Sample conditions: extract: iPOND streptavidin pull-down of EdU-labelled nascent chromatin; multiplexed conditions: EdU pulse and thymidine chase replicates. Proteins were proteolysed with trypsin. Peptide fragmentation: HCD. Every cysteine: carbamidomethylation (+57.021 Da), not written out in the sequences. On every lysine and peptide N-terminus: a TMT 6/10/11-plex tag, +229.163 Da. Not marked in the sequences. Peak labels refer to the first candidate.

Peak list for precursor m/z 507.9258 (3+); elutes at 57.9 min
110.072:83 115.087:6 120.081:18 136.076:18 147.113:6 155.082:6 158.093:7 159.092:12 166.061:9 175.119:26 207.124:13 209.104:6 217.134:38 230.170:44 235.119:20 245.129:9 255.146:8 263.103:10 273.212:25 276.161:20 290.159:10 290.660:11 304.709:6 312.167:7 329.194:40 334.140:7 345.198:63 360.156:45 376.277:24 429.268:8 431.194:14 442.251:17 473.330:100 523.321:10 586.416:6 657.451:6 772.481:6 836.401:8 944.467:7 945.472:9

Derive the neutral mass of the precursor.
1520.756 Da, where the mass equals 3 times (m/z − 1.00728).

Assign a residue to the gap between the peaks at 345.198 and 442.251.
They sit 97.053 apart, and that matches proline (P) (residue mass 97.053).

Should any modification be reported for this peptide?
No, there is none to report.

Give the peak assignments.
[(110.072, "imm. H"), (158.093, "y1-NH3"), (159.092, "imm. W"), (175.119, "y1"), (230.170, "whole tag"), (255.146, "y2-NH3"), (290.159, "b3^2"), (312.167, "y3-NH3"), (329.194, "y3"), (345.198, "b1"), (442.251, "b2")]

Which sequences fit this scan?
DPHAELWDGPR (99%)

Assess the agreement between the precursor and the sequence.
The error is -1.3 ppm relative to the theoretical m/z of 507.9264.

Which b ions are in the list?
b1, b2 and b3.